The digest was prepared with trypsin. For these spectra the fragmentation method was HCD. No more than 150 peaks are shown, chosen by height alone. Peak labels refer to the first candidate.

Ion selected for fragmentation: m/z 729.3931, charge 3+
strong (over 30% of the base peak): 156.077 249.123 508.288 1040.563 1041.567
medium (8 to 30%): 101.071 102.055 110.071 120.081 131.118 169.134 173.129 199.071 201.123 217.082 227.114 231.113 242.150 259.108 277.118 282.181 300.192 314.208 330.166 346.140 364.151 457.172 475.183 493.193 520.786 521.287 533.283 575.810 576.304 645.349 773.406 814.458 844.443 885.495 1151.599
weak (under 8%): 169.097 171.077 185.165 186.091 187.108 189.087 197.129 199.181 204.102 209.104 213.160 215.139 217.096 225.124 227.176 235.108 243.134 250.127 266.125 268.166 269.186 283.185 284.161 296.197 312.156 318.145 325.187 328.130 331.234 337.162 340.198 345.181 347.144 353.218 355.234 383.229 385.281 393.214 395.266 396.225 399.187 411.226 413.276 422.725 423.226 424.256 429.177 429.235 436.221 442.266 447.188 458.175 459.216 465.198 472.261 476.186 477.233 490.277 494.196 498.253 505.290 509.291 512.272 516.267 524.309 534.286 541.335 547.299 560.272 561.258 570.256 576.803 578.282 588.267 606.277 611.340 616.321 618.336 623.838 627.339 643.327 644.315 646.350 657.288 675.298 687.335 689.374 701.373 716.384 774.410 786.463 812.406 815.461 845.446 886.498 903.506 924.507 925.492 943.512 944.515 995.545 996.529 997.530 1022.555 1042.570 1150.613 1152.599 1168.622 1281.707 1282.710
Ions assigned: y1 +H (156.077), y2 +A (227.114), y3 +I (340.198), y5 +PA (508.288), y6 +H (645.349), y7 +A (716.384), y8 +G (773.406), y9 +A (844.443), y9^2 (422.725), y10 +V (943.512), y10^2 (472.261), y11 +P (1040.563), y11^2 (520.786), y12 +Q (1168.622), y13 +L (1281.707), b2 +EF (277.118), b3 +S (364.151), b4 +E (493.193), b5 +I (606.277), y2-H2O (209.104), y12-NH3 (1151.599), y12-NH3^2 (576.304), y18-NH3^2 (903.506), b2-H2O (259.108), b3-H2O (346.140), b4-H2O (475.183), b5-H2O (588.267), b6-H2O (687.335), a1 (102.055), a2 (249.123), a4 (465.198), a5 (578.282), PA internal (169.097), PV-CO internal (169.134), SL-CO internal (173.129), IV-CO internal (185.165), VS internal (187.108), SE-CO internal (189.087), PV internal (197.129), SE-H2O internal (199.071), LL-CO internal (199.181), SL internal (201.123), IV internal (213.160), EI-CO internal (215.139), SE internal (217.082), FS-H2O internal (217.096), EI-H2O internal (225.124), LL internal (227.176), FS internal (235.108), LQ internal (242.150), EI internal (243.134), GAH internal (266.125), PVA internal (268.166), PAI internal (282.181), SLL-H2O internal (296.197), IVS internal (300.192), SEI-H2O internal (312.156), SLL internal (314.208), QPV internal (325.187), SEI internal (330.166), AGAH internal (337.162), PAIA internal (353.218), LLQ internal (355.234), QPVA internal (396.225), IVSL internal (413.276), SEIV internal (429.235), SLLQ internal (442.266), FSEI internal (477.233), PVAGAH internal (533.283), immonium Q (101.071), immonium H (110.071), immonium F (120.081), a2 iso1 (250.127), PAI internal iso1 (283.185), b3-H2O iso1 (347.144), y9^2 iso1 (423.226), b4-H2O iso1 (476.186), b4 iso1 (494.196), y5 iso1 (509.291), y11^2 iso1 (521.287), PVAGAH internal iso1 (534.286), y12-NH3^2 iso1 (576.803), y6 iso1 (646.350), y8 iso1 (774.410), y9 iso1 (845.446), y10 iso1 (944.515), y11 iso1 (1041.567), y11 iso2 (1042.570), y12-NH3 iso1 (1152.599), y13 iso1 (1282.710)
Potential peptides:
1) EFSEIVSLLQPVAGAHPAIAH | 0.99
Mods: none | Neutral mass: 2185.157 Da | Stretches of unproven order: E1-F2, V6-L8, P17-A18